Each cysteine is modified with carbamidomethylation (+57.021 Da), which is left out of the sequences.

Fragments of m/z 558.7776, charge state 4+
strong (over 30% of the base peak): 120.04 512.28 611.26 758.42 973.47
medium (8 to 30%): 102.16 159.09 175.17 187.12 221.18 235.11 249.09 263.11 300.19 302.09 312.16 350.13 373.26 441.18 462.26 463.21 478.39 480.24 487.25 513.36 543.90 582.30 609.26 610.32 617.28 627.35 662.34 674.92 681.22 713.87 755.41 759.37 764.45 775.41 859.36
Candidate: QHTLFAGEDFLNTFVAEHR, probability 0.99
Precursor mass error: +2.4 ppm
Explained intensity: 69%
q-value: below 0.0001
Neutral mass: 2231.081 Da
Fragment assignments:
| m/z | ion |
|---|---|
| 175.17 | y1 |
| 312.16 | y2 |
| 441.18 | y3 |
| 221.18 | y3²⁺ |
| 512.28 | y4 |
| 611.26 | y5 |
| 758.42 | y6 |
| 859.36 | y7 |
| 973.47 | y8 |
| 543.90 | y9²⁺ |
| 617.28 | y10²⁺ |
| 674.92 | y11²⁺ |
| 480.24 | b4 |
| 627.35 | b5 |
| 755.41 | b7 |
| 249.09 | b2-NH3 |
| 462.26 | b4-H2O |
| 609.26 | b5-H2O |
| 350.13 | b3-NH3 or b6²⁺ |
| 487.25 | y8²⁺ or y12-H2O³⁺ |
| 120.04 | F immonium |
| 513.36 | y4 M+1 |
| 759.37 | y6 M+1 |

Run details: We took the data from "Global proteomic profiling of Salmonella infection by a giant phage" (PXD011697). The sample derives from Salmonella phage SPN3US. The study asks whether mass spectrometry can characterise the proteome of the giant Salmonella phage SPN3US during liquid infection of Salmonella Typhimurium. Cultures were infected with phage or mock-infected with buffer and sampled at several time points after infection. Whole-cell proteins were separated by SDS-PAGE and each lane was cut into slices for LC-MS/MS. Sample details: material: cells; medium: M9CA medium with glucose. Proteins were digested with trypsin. Recorded on Orbitrap Fusion Lumos. The fragment scans are low resolution (about ±0.5 m/z).